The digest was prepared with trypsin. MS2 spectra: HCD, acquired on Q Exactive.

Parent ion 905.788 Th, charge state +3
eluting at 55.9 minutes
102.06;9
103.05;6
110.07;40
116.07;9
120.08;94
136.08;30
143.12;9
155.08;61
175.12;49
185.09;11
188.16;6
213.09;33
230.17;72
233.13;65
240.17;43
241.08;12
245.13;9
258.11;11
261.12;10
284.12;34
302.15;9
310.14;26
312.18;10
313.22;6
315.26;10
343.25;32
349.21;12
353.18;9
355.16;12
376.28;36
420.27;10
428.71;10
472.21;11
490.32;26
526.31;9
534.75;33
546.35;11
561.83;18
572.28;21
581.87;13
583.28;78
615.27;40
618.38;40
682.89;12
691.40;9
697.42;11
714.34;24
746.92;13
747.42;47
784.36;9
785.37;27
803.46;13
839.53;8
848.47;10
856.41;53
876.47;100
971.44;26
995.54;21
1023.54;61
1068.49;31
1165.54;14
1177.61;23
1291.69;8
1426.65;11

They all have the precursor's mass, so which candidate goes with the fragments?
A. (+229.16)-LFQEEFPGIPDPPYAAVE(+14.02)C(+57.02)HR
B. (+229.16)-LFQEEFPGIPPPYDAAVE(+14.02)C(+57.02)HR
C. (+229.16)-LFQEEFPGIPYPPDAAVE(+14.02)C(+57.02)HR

C

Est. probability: 0.90
Identified fragments:
102.06,E immonium
110.07,H immonium
120.08,F immonium
136.08,Y immonium
155.08,int(PG)
175.12,y1
185.09,int(PD-28)
213.09,int(PD)
230.17,tag ion
233.13,int(PY-28)
245.13,int(FP)
258.11,int(QE)
261.12,int(PY)
284.12,int(PDA)
302.15,int(FPG)
310.14,int(PPD)
312.18,y2
315.26,a1
343.25,b1
355.16,int(PDAA)
428.71,y7^2
472.21,y3
490.32,b2
534.75,y9^2
583.28,y10^2
615.27,y4
618.38,b3
714.34,y5
747.42,b4
785.37,y6
848.47,a5
856.41,y7
876.47,b5
971.44,y8
995.54,a6
1023.54,b6
1068.49,y9
1165.54,y10
1177.61,b8